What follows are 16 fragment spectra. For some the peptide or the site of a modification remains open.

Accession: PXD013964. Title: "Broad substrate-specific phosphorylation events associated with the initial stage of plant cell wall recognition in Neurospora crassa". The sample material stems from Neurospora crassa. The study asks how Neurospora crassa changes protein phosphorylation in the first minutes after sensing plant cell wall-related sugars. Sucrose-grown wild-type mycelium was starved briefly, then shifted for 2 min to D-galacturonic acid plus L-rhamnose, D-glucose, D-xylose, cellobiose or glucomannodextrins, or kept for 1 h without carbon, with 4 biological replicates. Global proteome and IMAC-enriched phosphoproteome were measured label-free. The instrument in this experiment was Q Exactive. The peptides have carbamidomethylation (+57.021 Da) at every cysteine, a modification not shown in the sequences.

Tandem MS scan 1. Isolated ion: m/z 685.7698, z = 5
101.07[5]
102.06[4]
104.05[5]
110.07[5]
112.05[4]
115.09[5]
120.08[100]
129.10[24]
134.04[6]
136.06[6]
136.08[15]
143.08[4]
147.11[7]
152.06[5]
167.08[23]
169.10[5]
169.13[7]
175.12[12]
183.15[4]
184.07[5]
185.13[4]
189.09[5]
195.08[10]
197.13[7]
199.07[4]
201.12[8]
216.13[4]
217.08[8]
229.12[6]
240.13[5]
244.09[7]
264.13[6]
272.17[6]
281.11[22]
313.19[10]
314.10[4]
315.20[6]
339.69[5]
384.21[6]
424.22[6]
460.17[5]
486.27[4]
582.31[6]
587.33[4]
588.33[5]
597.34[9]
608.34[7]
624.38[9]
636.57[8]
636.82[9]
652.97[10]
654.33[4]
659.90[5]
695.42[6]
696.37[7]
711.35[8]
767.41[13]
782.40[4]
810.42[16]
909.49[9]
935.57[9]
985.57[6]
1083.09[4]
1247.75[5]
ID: none found

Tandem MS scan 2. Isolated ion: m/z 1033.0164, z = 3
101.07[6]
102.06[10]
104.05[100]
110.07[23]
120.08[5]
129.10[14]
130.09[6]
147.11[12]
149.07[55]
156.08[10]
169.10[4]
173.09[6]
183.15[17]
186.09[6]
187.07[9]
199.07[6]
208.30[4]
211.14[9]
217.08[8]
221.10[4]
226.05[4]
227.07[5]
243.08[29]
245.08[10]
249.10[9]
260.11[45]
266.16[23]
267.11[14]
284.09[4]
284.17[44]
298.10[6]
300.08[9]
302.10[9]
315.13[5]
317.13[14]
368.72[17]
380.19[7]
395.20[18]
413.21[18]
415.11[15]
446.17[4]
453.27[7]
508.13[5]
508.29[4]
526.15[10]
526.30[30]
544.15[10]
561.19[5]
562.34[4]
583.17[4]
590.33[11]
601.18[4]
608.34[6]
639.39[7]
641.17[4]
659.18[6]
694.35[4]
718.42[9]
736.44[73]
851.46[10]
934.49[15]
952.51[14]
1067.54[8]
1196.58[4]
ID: unassigned

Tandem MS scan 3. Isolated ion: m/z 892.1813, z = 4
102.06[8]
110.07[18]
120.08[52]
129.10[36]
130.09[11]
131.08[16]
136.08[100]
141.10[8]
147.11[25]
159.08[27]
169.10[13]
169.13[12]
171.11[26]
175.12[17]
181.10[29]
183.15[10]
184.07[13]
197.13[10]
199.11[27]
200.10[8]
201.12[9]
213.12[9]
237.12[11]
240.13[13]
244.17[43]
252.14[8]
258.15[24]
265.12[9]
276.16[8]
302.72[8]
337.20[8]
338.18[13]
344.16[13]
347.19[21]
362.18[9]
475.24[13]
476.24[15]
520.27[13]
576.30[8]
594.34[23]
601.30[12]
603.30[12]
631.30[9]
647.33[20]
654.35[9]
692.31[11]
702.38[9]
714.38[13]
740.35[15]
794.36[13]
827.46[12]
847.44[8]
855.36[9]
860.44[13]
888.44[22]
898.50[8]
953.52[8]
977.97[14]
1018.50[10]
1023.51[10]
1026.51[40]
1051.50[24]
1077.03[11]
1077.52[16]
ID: none found

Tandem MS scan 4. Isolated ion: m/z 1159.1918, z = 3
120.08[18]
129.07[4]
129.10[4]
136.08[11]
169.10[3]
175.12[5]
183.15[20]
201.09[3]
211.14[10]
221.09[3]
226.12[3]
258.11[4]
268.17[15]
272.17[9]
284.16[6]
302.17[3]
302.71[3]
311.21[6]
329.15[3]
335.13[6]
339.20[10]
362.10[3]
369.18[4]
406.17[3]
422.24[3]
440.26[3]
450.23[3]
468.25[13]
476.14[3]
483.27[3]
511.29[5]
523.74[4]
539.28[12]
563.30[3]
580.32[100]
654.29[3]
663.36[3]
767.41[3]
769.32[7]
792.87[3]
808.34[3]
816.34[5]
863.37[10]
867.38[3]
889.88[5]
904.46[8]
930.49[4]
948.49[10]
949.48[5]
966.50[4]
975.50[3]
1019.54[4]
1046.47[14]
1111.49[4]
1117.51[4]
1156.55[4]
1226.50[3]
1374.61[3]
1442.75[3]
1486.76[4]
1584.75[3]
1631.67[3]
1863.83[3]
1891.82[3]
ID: YGNADADRPPVNMDDFIPLGAEAPSTT[+79.9663]PPNPR [0.70]; or YGNADADRPPVNMDDFIPLGAEAPS[+79.9663]TTPPNPR [0.20]; or YGNADADRPPVNMDDFIPLGAEAPST[+79.9663]TPPNPR [0.05]
Fragment assignments for the leading candidate: [(175.12, "y1"), (272.17, "y2"), (483.27, "y4"), (580.32, "y5"), (1046.47, "y9"), (523.74, "y9^2"), (1117.51, "y10"), (1374.61, "y13"), (1584.75, "y15"), (792.87, "y15^2"), (221.09, "b2"), (335.13, "b3"), (406.17, "b4"), (863.37, "b8"), (1156.55, "b11"), (1631.67, "b15"), (816.34, "b15^2"), (889.88, "b16^2"), (1891.82, "b17"), (563.30, "y5-NH3"), (663.36, "y6-H3PO4"), (948.49, "y9-H3PO4"), (1019.54, "y10-H3PO4"), (1486.76, "y15-H3PO4"), (1863.83, "a17"), (129.07, "int. GA"), (169.10, "int. AP"), (183.15, "int. IP-CO"), (201.09, "int. AE"), (211.14, "int. IP"), (258.11, "int. ADA"), (268.17, "int. PLG"), (329.15, "int. GAEA"), (339.20, "int. PLGA"), (362.10, "int. MDD"), (369.18, "int. AEAP"), (468.25, "int. PLGAE"), (476.14, "int. NMDD"), (539.28, "int. PLGAEA"), (654.29, "int. PPVNMD"), (120.08, "F immonium"), (136.08, "Y immonium"), (949.48, "y9-H3PO4 iso1")]

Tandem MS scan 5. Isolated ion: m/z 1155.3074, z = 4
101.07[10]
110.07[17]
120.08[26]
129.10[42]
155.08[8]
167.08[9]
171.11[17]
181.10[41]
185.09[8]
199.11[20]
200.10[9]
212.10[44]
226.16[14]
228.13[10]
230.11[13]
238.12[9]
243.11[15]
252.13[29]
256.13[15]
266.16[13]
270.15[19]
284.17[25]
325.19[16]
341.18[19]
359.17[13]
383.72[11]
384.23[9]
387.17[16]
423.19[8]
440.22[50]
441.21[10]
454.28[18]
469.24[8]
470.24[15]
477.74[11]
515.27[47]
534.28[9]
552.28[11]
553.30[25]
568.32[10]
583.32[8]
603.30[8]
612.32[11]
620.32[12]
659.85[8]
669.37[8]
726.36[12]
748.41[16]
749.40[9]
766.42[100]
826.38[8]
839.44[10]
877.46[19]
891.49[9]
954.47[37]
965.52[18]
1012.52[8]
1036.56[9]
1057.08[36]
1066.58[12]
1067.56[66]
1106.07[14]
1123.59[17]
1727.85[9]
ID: no confident match

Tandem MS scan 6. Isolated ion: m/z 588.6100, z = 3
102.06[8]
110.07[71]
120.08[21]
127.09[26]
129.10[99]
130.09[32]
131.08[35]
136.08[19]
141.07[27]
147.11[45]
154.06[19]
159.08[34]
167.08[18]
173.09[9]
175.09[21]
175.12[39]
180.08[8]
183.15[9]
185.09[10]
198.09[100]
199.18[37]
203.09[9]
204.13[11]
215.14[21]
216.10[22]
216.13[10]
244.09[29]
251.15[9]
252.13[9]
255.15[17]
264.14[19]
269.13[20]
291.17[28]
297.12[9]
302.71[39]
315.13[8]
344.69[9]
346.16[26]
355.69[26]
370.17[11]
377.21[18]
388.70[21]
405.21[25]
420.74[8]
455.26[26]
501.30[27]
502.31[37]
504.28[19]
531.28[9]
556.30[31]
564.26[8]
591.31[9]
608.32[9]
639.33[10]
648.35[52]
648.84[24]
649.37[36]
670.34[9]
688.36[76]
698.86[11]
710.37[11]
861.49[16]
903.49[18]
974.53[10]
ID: no peptide assigned

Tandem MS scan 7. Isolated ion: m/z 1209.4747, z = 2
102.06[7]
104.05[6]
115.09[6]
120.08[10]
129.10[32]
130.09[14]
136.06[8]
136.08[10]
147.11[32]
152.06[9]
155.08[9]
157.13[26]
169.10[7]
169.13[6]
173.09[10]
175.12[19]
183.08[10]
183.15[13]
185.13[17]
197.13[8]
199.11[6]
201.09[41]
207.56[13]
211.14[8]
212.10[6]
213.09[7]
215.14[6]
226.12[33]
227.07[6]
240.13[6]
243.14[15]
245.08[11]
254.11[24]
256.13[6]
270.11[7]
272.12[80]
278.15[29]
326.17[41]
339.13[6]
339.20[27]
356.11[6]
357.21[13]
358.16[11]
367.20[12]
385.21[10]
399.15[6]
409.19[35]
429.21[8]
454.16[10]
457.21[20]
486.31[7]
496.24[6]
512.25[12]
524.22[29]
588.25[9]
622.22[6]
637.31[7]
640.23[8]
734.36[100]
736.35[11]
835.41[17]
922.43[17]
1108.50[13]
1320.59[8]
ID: EAAIEDEDS[+79.9663]GPDGESTPLDMMK at M+1 [0.99]
Fragment assignments: [(147.11, "y1"), (278.15, "y2"), (409.19, "y3"), (524.22, "y4"), (637.31, "y5"), (734.36, "y6"), (835.41, "y7"), (922.43, "y8"), (1108.50, "y10"), (1320.59, "y12"), (201.09, "b2"), (272.12, "b3"), (385.21, "b4"), (129.10, "y1-H2O"), (130.09, "y1-NH3"), (183.08, "b2-H2O"), (254.11, "b3-H2O"), (367.20, "b4-H2O"), (496.24, "b5-H2O"), (102.06, "a1"), (173.09, "a2"), (357.21, "a4"), (155.08, "int. GP"), (157.13, "int. AI-CO"), (183.15, "int. PL-CO"), (185.13, "int. AI"), (199.11, "int. TP"), (211.14, "int. PL"), (213.09, "int. PD"), (215.14, "int. IE-CO"), (227.07, "int. ED-H2O"), (243.14, "int. IE"), (245.08, "int. ED"), (270.11, "int. GPD"), (326.17, "int. PLD"), (358.16, "int. IED"), (399.15, "int. PDGE"), (457.21, "int. PLDM"), (588.25, "int. PLDMM"), (104.05, "M immonium")]

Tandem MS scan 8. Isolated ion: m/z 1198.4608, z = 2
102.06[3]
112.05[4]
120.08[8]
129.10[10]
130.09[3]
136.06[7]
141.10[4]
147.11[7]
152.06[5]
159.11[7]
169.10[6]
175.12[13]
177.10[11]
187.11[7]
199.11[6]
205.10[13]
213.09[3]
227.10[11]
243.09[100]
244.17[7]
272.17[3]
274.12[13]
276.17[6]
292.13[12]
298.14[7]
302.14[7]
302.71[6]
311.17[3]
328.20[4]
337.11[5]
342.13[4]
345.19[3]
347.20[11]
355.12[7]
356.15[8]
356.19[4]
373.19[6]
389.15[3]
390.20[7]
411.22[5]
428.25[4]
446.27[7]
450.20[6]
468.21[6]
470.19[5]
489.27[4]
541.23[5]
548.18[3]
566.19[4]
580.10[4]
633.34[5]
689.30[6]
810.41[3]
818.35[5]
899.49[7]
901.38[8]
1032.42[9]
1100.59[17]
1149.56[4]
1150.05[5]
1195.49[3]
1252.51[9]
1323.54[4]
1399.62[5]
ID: GFSVDPEENAGYMT[+79.9663]EY[+79.9663]VATR [0.98]
Fragment assignments: [(175.12, "y1"), (276.17, "y2"), (347.20, "y3"), (446.27, "y4"), (689.30, "y5"), (818.35, "y6"), (205.10, "b2"), (292.13, "b3"), (901.38, "y7-H3PO4"), (1032.42, "y8-H3PO4"), (1195.49, "y9-H3PO4"), (1252.51, "y10-H3PO4"), (1323.54, "y11-H3PO4"), (274.12, "b3-H2O"), (373.19, "b4-H2O"), (177.10, "a2"), (302.14, "int. SVD"), (342.13, "int. DPE"), (356.15, "int. PEE"), (470.19, "int. PEEN"), (541.23, "int. PEENA"), (102.06, "E immonium"), (120.08, "F immonium")]

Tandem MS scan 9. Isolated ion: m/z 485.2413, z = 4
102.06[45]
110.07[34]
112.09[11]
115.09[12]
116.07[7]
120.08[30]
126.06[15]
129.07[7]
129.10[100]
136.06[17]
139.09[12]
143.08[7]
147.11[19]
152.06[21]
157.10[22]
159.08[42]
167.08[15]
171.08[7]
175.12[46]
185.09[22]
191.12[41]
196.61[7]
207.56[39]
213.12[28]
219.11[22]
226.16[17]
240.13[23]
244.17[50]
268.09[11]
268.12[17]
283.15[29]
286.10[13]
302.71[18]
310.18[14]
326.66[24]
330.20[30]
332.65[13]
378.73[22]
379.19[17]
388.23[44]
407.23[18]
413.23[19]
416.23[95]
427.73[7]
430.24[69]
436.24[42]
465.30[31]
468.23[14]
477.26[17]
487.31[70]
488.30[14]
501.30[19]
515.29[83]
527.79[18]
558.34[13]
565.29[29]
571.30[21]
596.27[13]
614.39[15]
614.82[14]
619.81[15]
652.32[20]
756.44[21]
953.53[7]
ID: RTSAVPSSTGAS[+79.9663]PTKPSAR [0.98]
Fragment assignments: [(175.12, "y1"), (430.24, "y4"), (558.34, "y5"), (756.44, "y7"), (416.23, "b4"), (515.29, "b5"), (953.53, "y10-H3PO4"), (477.26, "y10-H3PO4^2"), (527.79, "y11-H3PO4^2"), (571.30, "y12-H3PO4^2"), (614.82, "y13-H3PO4^2"), (388.23, "a4"), (112.09, "R-NH3 immonium")]

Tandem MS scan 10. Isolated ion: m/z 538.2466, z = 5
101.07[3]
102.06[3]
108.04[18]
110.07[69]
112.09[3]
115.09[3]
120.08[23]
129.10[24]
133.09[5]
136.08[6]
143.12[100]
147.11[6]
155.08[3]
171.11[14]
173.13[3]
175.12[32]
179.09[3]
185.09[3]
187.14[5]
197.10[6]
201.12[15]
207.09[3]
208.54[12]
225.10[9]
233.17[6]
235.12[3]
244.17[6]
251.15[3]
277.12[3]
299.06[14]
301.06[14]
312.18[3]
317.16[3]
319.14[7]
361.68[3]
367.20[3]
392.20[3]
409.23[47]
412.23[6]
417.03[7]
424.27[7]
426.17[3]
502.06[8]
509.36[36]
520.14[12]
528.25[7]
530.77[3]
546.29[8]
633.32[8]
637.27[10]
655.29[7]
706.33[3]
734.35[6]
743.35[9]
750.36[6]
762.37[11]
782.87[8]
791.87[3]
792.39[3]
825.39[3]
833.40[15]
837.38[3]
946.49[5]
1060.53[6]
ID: GLGSSHGQTLS[+79.9663]PGGSSHNLAESHPHR [0.65]; or GLGSSHGQTLSPGGS[+79.9663]SHNLAESHPHR [0.15]; or GLGSSHGQTLSPGGSS[+79.9663]HNLAESHPHR [0.10]
Fragment assignments for the leading candidate: [(175.12, "y1"), (312.18, "y2"), (409.23, "y3"), (546.29, "y4"), (633.32, "y5"), (317.16, "y5^2"), (762.37, "y6"), (833.40, "y7"), (946.49, "y8"), (1060.53, "y9"), (530.77, "y9^2"), (743.35, "y14^2"), (791.87, "y15^2"), (528.25, "y15^3"), (171.11, "b2"), (825.39, "b9"), (392.20, "y3-NH3"), (734.35, "y14-H2O^2"), (782.87, "y15-H2O^2"), (706.33, "b8-H2O"), (143.12, "a2"), (155.08, "int. PG"), (197.10, "int. SH-CO"), (207.09, "int. SH-H2O"), (225.10, "int. SH"), (235.12, "int. HP"), (426.17, "int. SSHN"), (101.07, "Q immonium"), (102.06, "E immonium"), (110.07, "H immonium"), (112.09, "R-NH3 immonium"), (792.39, "y15^2 iso1")]

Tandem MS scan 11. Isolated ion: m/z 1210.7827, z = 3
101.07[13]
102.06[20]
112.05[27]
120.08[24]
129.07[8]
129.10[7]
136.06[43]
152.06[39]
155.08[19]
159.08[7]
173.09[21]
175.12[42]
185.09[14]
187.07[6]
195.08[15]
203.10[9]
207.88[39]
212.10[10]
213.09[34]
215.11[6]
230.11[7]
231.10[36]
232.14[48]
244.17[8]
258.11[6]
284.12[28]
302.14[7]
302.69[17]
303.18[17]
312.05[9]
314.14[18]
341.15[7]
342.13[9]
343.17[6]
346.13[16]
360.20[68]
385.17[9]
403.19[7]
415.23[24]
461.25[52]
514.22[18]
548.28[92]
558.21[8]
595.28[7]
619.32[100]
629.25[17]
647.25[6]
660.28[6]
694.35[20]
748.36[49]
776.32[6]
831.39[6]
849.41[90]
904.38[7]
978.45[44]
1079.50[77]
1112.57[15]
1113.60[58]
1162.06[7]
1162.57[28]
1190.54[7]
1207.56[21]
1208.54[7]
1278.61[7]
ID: no confident match

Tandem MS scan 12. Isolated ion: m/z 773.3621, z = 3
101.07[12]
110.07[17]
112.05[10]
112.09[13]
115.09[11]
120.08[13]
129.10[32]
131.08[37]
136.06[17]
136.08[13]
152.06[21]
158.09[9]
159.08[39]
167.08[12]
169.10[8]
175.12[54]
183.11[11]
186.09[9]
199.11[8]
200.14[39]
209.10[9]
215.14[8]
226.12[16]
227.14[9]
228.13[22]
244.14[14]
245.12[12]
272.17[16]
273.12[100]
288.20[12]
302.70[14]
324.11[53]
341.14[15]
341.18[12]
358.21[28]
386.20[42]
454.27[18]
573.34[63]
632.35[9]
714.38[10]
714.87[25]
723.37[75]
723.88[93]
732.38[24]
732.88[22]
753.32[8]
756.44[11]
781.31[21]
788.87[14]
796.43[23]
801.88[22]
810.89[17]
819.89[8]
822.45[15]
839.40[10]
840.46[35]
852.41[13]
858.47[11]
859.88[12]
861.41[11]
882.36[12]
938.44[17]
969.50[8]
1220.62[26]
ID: SANLITPQDSSHEPTS[+79.9663]PTSLR [0.85]; or SANLITPQDSSHEPT[+79.9663]SPTSLR [0.10]
Fragment assignments for the leading candidate: [(175.12, "y1"), (288.20, "y2"), (573.34, "y5"), (938.44, "y8"), (859.88, "y15^2"), (159.08, "b2"), (273.12, "b3"), (386.20, "b4"), (158.09, "y1-NH3"), (358.21, "y3-NH3"), (840.46, "y8-H3PO4"), (969.50, "y9-H3PO4"), (810.89, "y15-H3PO4^2"), (861.41, "y16-H3PO4^2"), (131.08, "a2"), (245.12, "a3"), (341.14, "int. PQD"), (101.07, "Q immonium"), (110.07, "H immonium"), (112.09, "R-NH3 immonium")]

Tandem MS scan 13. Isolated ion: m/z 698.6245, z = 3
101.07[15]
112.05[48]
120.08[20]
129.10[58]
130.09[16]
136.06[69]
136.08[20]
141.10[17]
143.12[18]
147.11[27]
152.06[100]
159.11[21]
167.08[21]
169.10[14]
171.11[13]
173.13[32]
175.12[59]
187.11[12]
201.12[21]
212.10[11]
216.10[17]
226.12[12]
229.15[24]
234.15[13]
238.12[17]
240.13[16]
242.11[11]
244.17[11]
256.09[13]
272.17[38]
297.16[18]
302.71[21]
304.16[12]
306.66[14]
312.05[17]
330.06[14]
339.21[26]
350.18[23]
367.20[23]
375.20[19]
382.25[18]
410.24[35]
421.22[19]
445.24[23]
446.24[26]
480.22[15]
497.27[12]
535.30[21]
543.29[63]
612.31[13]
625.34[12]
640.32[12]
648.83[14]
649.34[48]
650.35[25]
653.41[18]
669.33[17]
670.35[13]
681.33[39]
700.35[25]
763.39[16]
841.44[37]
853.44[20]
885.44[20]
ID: no peptide assigned

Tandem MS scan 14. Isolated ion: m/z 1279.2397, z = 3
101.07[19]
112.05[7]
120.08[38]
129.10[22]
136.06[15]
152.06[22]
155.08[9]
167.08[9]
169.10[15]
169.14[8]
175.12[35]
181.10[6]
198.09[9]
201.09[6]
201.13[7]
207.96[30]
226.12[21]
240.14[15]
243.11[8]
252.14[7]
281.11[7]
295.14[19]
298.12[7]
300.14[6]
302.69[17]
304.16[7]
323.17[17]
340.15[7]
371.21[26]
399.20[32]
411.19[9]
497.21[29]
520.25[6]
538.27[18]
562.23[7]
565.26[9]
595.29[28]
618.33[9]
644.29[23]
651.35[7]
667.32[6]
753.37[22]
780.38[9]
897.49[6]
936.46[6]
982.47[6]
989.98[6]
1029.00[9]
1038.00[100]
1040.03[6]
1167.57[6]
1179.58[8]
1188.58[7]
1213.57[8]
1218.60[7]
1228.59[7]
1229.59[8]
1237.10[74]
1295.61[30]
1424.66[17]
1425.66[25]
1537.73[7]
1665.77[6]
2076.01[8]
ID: unknown

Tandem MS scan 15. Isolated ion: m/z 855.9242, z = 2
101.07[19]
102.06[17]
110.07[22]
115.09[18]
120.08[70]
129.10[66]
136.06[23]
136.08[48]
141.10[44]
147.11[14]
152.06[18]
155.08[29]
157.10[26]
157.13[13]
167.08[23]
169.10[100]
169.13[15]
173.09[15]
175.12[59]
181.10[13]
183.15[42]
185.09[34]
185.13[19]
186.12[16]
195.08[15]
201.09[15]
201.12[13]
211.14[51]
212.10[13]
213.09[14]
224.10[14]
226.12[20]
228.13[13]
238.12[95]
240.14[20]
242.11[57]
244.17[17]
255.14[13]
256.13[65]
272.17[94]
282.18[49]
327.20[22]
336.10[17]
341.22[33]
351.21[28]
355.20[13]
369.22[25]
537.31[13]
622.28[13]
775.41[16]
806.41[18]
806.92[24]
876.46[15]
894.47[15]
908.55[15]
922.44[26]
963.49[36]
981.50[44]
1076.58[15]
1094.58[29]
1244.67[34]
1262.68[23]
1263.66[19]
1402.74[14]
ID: IPASPAISTSALYS[+79.9663]PR [0.90]
Fragment assignments: [(175.12, "y1"), (272.17, "y2"), (211.14, "b2"), (282.18, "b3"), (369.22, "b4"), (537.31, "b6"), (255.14, "y2-NH3"), (775.41, "y7-H3PO4"), (876.46, "y8-H3PO4"), (963.49, "y9-H3PO4"), (1076.58, "y10-H3PO4"), (1244.67, "y12-H3PO4"), (1402.74, "y14-H3PO4"), (351.21, "b4-H2O"), (183.15, "a2"), (341.22, "a4"), (238.12, "int. PAS-H2O"), (256.13, "int. PAS"), (136.08, "Y immonium")]

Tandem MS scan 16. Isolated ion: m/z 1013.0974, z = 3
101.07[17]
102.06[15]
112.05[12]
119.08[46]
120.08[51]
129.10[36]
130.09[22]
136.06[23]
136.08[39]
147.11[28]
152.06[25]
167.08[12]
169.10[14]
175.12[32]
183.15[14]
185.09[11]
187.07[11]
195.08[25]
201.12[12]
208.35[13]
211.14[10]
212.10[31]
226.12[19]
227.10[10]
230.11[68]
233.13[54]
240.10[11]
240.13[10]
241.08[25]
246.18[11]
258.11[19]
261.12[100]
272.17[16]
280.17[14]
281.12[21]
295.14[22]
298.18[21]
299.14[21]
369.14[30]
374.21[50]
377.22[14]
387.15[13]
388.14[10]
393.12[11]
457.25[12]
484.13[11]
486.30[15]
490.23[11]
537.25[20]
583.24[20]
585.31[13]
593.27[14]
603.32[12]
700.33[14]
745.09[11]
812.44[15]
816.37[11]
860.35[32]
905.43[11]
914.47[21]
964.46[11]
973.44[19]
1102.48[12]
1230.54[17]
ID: none found